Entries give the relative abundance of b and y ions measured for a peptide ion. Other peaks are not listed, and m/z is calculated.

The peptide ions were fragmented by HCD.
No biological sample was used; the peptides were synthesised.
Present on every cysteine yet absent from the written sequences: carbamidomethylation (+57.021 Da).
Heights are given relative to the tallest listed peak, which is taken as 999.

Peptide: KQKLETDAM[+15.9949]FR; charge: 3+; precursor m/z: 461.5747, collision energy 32
175.119	263	y1
235.115	26	y3^2
249.674	13	b4^2
257.161	210	b2
270.634	92	y4^2
314.195	53	b5^2
322.187	526	y2
328.147	26	y5^2
364.719	66	b6^2
378.671	53	y6^2
385.256	105	b3
422.232	131	b7^2
457.751	53	b8^2
469.223	500	y3
498.340	66	b4
540.260	999	y4
563.782	158	y9^2
627.382	118	b5
627.811	79	y10^2
655.287	815	y5
728.430	53	b6
756.334	565	y6
843.457	39	b7
885.377	237	y7
914.494	13	b8
998.461	210	y8

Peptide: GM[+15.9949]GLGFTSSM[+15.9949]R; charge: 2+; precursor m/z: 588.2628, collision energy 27
175.119	30	y1
205.064	300	b2
262.086	460	b3
322.154	20	y2
372.671	20	y6^2
375.170	160	b4
401.182	20	y7^2
409.186	70	y3
432.191	40	b5
457.724	10	y8^2
486.234	40	y9^2
496.218	220	y4
559.752	40	y10^2
579.260	170	b6
597.266	509	y5
744.334	240	y6
801.356	999	y7
914.440	100	y8
971.461	500	y9

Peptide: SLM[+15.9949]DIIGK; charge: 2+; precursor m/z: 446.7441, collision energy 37
147.113	220	y1
201.123	370	b2
204.134	999	y2
317.218	629	y3
348.159	230	b3
403.228	20	y7^2
430.302	170	y4
463.186	100	b4
545.329	170	y5
692.365	190	y6